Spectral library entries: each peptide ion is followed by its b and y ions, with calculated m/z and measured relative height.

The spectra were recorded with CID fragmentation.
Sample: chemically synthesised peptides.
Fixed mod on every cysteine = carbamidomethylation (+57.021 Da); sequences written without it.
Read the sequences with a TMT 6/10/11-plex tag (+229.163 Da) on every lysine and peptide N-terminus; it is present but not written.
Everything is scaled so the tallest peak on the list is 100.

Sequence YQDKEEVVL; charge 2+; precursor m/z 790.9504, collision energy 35
393.234,6 [b1] 473.295,1 [y6²⁺] 497.292,7 [b4²⁺] 521.292,5 [b2] 530.808,1 [y7²⁺] 561.813,33 [b5²⁺] 588.324,2 [y5] 626.335,100 [b6²⁺] 636.319,59 [b3] 675.869,96 [b7²⁺]
725.403,75 [b8²⁺] 945.582,39 [y6] 993.577,1 [b4] 1060.609,4 [y7] 1122.620,2 [b5] 1188.667,4 [y8] 1251.662,2 [b6] 1350.731,2 [b7]

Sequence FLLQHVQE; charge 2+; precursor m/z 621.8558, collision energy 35
276.119,7 [y2] 375.187,5 [y3] 377.239,2 [b1] 434.766,40 [b5²⁺] 484.300,33 [b6²⁺] 490.323,3 [b2] 512.246,8 [y4] 548.329,100 [b7²⁺] 603.407,8 [b3] 640.305,1 [y5]
731.465,29 [b4] 753.389,1 [y6] 866.473,1 [y7] 868.524,24 [b5] 967.593,42 [b6]

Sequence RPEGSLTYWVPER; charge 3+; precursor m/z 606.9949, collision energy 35
175.119,7 [y1] 306.687,20 [b3²⁺] 335.198,5 [b4²⁺] 343.685,5 [y5²⁺] 378.714,12 [b5²⁺] 386.271,5 [b1] 401.214,49 [y3] 435.256,15 [b6²⁺] 483.324,2 [b2] 485.780,29 [b7²⁺]
500.283,46 [y4] 532.282,5 [y8²⁺] 567.311,41 [b8²⁺] 575.798,5 [y9²⁺] 660.351,100 [b9²⁺] 669.388,5 [b4] 686.362,73 [y5] 709.885,59 [b10²⁺] 717.357,5 [y12²⁺] 756.420,10 [b5]
758.411,5 [b11²⁺] 822.933,37 [b12²⁺] 849.425,29 [y6] 869.504,10 [b6] 950.473,15 [y7] 970.552,10 [b7] 1063.557,2 [y8] 1133.615,15 [b8] 1207.611,7 [y10] 1319.695,5 [b9]
1418.763,5 [b10]

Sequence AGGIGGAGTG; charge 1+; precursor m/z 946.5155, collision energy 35
301.207,9 [b1] 358.229,15 [b2] 415.250,40 [b3] 419.188,1 [y6] 528.334,57 [b4] 532.273,1 [y7] 585.356,41 [b5] 589.294,3 [y8] 642.377,61 [b6] 646.315,6 [y9]
713.414,100 [b7] 770.436,54 [b8] 871.484,82 [b9]

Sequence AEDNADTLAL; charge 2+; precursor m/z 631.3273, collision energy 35
603.335,50 [y6] 845.384,25 [b6] 946.432,75 [b7] 1059.516,100 [b8]

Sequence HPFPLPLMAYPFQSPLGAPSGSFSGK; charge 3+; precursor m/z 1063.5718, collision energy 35
367.229,4 [b1] 376.276,3 [y1] 411.247,1 [b5²⁺] 433.297,2 [y2] 459.774,6 [b6²⁺] 498.272,6 [y8²⁺] 516.316,12 [b7²⁺] 520.329,3 [y3] 533.790,2 [y9²⁺] 562.301,1 [y10²⁺]
581.836,8 [b8²⁺] 611.350,11 [b3] 617.354,25 [b9²⁺] 667.398,19 [y4] 698.886,11 [b10²⁺] 710.885,6 [y13²⁺] 754.430,2 [y5] 811.451,5 [y6] 820.947,3 [b12²⁺] 821.487,15 [b5]
884.976,17 [b13²⁺] 896.975,35 [y16²⁺] 898.483,8 [y7] 928.492,39 [b14²⁺] 977.018,3 [b15²⁺] 978.507,18 [y17²⁺] 995.536,100 [y8] 1014.025,6 [y18²⁺] 1031.624,8 [b7] 1033.560,24 [b16²⁺]
1066.573,1 [y9] 1097.590,52 [b18²⁺] 1123.594,16 [y10] 1146.116,2 [b19²⁺] 1162.664,5 [b8] 1184.614,3 [y21²⁺] 1189.632,3 [b20²⁺] 1233.702,10 [b9] 1236.679,4 [y11] 1261.659,5 [b22²⁺]
1289.682,2 [y23²⁺] 1333.731,39 [y12] 1335.193,22 [b23²⁺] 1378.709,1 [b24²⁺] 1396.765,47 [b10] 1407.220,1 [b25²⁺] 1411.743,3 [y25²⁺] 1420.763,13 [y13] 1548.822,2 [y14] 1640.886,4 [b12]
1768.945,4 [b13] 1792.943,8 [y16] 1855.977,4 [b14]

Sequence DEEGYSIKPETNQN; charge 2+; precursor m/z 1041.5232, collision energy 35
345.197,27 [b1] 474.240,5 [b2] 476.210,15 [y4] 530.285,2 [y7²⁺] 586.827,100 [y8²⁺] 603.282,6 [b3] 660.304,4 [b4] 690.874,23 [b8²⁺] 702.305,12 [y6] 711.875,6 [y10²⁺]
739.401,6 [b9²⁺] 740.386,3 [y11²⁺] 803.922,14 [b10²⁺] 804.907,7 [y12²⁺] 823.367,17 [b5] 854.446,14 [b11²⁺] 869.428,22 [y13²⁺] 910.399,25 [b6] 911.467,33 [b12²⁺] 975.496,60 [b13²⁺]
1023.483,77 [b7] 1059.563,10 [y7] 1172.647,2 [y8] 1259.679,6 [y9] 1380.741,42 [b8] 1422.743,2 [y10] 1477.794,3 [b9] 1479.764,4 [y11] 1606.836,5 [b10] 1608.807,3 [y12]
1737.849,33 [y13]

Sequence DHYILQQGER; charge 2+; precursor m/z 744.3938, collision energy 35
345.197,72 [b1] 361.183,4 [y3] 365.696,1 [y6²⁺] 436.247,2 [b5²⁺] 482.256,26 [b2] 489.242,12 [y4] 500.277,7 [b6²⁺] 564.306,6 [b7²⁺] 572.299,15 [y9²⁺] 592.817,9 [b8²⁺]
617.300,56 [y5] 645.319,41 [b3] 657.338,11 [b9²⁺] 730.384,40 [y6] 758.403,31 [b4] 843.468,44 [y7] 871.488,33 [b5] 999.546,20 [b6] 1006.532,40 [y8] 1127.605,10 [b7]
1143.591,100 [y9] 1184.626,4 [b8] 1313.669,35 [b9]